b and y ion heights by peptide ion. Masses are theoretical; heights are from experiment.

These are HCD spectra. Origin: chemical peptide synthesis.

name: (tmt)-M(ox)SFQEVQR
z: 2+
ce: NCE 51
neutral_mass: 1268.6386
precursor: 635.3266
peak_mz: [175.119,806.416,402.246,303.178,893.448,464.238,531.289,377.206,659.347,611.306,739.365,868.407]
y: [100,37,34,17,17,12,7,6,6,5,3,1]
assignment: ["y1","y6","y3","y2","y7","b2","y4","b1","y5","b3","b4","b5"]

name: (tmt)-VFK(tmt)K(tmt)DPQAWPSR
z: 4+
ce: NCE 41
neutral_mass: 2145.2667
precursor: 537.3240
peak_mz: [435.955,841.432,175.119,510.992,359.204,534.671,329.239,653.429,545.283,616.320,765.984,476.307,596.697,801.503,262.151,417.286,606.686,658.059,744.379,397.612,421.219,468.306,956.458]
y: [100,83,18,15,14,10,9,9,7,7,4,3,3,3,2,2,2,2,2,1,1,1,1]
assignment: ["b5^3","y7","y1","b7^3","y3","b8^3","b1","b5^2","y4","y5","b7^2","b2","b9^3","b8^2","y2","b3^2","y11^3","b11^3","y6","b4^3","y7^2","b6^3","y8"]

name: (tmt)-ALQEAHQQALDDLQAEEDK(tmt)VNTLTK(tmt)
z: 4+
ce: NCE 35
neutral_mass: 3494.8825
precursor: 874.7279
peak_mz: [742.430,671.393,568.307,504.277,440.248,603.825,631.416,879.489,376.276,775.394,853.490,477.323,805.498,542.350,1089.089,301.207,917.520,974.062,1031.575,414.291,691.455,717.881,817.972,1145.631,1181.149,590.407,660.367,753.451,904.567,688.929,1007.547,831.936,1245.179,895.965,931.484,1135.606,1206.643,1376.851,1505.894,1634.937,1705.974,830.455,918.827,1118.040,1434.754,1662.865]
y: [100,71,64,63,40,40,40,35,25,25,25,24,22,20,17,15,15,15,15,14,12,12,12,12,12,11,10,10,10,9,8,6,5,4,4,3,2,2,2,2,2,1,1,1,1,1]
assignment: ["b5","b4","b8^2","b7^2","b6^2","b9^2","y7^2","b6","y1","b12^2","y11^2","y2","y5","b3","y15^2","b1","y12^2","y13^2","y14^2","b2","y4","b11^2","y10^2","y16^2","y17^2","y3","b10^2","y9^2","y6","y8^2","b7","b13^2","y18^2","b14^2","b15^2","b8","b9","y8","y9","y10","y11","y18^3","y20^3","b18^2","b11","b13"]

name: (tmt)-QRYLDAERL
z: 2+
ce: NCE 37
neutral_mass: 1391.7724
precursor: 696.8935
peak_mz: [488.283,905.504,631.346,453.256,288.203,1105.584,553.296,358.229,514.330,879.457,488.774,1035.558,417.246]
y: [100,85,42,35,24,15,13,12,8,8,7,6,5]
assignment: ["y4","b5","b8^2","b5^2","y2","b7","b7^2","b1","b2","y7","b6^2","y8","y3"]

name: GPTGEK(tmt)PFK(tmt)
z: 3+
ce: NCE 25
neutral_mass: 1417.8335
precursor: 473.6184
peak_mz: [620.397,582.363,632.887,400.229,489.331,310.702,376.276,553.852,155.081,799.451,256.129,523.344,442.193,448.756,313.151,522.290]
y: [100,47,46,42,32,25,24,13,11,11,10,8,4,3,2,2]
assignment: ["y3","y6^2","y7^2","b6^2","y4^2","y3^2","y1","y5^2","b2","b6","b3","y2","b5","b7^2","b4","b8^2"]

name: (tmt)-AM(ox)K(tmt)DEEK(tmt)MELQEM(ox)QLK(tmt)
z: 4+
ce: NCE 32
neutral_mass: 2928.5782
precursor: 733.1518
peak_mz: [376.276,489.360,722.718,617.418,679.704,599.323,460.767,771.730,637.017,764.454,814.416,893.496,898.480,1005.536,1019.052,876.494,1083.573]
y: [100,75,75,62,62,50,38,38,25,25,25,25,25,25,25,12,12]
assignment: ["y1","y2","b12^3","y3","b11^3","b9^3","b4^2","b13^3","b10^3","y4","b14^3","y5","b9^2","y12^2","b11^2","y10^2","b12^2"]

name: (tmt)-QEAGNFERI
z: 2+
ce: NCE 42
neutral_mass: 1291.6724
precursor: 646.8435
peak_mz: [729.373,487.271,358.229,288.203,615.330,558.308,806.416,876.441,935.458,581.296,735.378,417.246,132.102,564.314]
y: [100,70,55,41,39,36,27,23,18,11,11,7,5,5]
assignment: ["b5","b2","b1","y2","b4","b3","y7","b6","y8","b8^2","y6","y3","y1","y4"]

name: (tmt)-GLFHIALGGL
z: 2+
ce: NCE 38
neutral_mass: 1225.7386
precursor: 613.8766
peak_mz: [547.344,434.766,684.403,399.247,400.276,246.145,797.487,132.102,189.123,359.229,491.308,519.819,868.524]
y: [100,74,74,72,14,9,9,7,7,5,5,5,5]
assignment: ["b3","b6^2","b4","b5^2","b2","y3","b5","y1","y2","y4","b7^2","b8^2","b6"]

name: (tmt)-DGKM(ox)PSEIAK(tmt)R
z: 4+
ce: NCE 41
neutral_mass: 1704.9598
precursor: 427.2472
peak_mz: [515.316,530.314,466.790,175.119,345.197,402.219,358.753,423.274,302.211,932.573,603.414,265.660,339.178,343.880,266.692]
y: [100,70,47,31,31,22,21,12,8,5,3,2,2,2,1]
assignment: ["y7^2","b3","y6^2","y1","b1","b2","y4^2","y5^2","y3^2","y6","y3","b3^2","b4^2","y7^3","y2^2"]

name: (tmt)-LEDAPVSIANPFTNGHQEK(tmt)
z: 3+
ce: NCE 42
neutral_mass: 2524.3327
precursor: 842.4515
peak_mz: [658.361,587.324,376.276,941.500,633.377,505.318,854.482,472.297,343.254,827.457,755.414,770.436,1042.548,385.722,1054.598,1125.635,521.778,643.838,1239.678,1286.669,414.232,595.312,1189.616]
y: [100,88,38,32,31,26,20,14,13,11,10,8,6,5,5,4,3,3,3,3,2,2,2]
assignment: ["b4","b3","y1","y6","y3","y2","b6","b2","b1","y5","b5","y4","y7","y4^2","b8","b9","y7^2","y9^2","b10","y9","y5^2","y8^2","y8"]

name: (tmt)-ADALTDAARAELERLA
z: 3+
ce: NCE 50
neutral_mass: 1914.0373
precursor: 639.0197
peak_mz: [416.234,487.271,600.355,816.430,601.367,359.240,488.283,301.207,801.446,550.315,730.409,203.139,514.796,657.846,658.352,701.403,887.467,557.806,714.388,958.504,593.325,714.894,750.412,778.910,479.277]
y: [100,86,31,26,20,19,19,16,14,11,11,8,7,7,7,6,5,3,3,3,2,2,2,2,1]
assignment: ["b2","b3","b4","b6","y5","y3","y4","b1","y7","y10^2","y6","y2","y9^2","b11^2","y12^2","b5","b7","b9^2","b12^2","b8","b10^2","y13^2","y14^2","b13^2","y8^2"]

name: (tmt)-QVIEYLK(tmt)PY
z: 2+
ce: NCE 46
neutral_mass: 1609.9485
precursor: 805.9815
peak_mz: [358.229,457.297,699.424,570.381,862.487,279.134,636.392,975.571,749.476,912.539]
y: [100,61,55,30,17,8,4,4,1,1]
assignment: ["b1","b2","b4","b3","b5","y2","y3","b6","y4","y5"]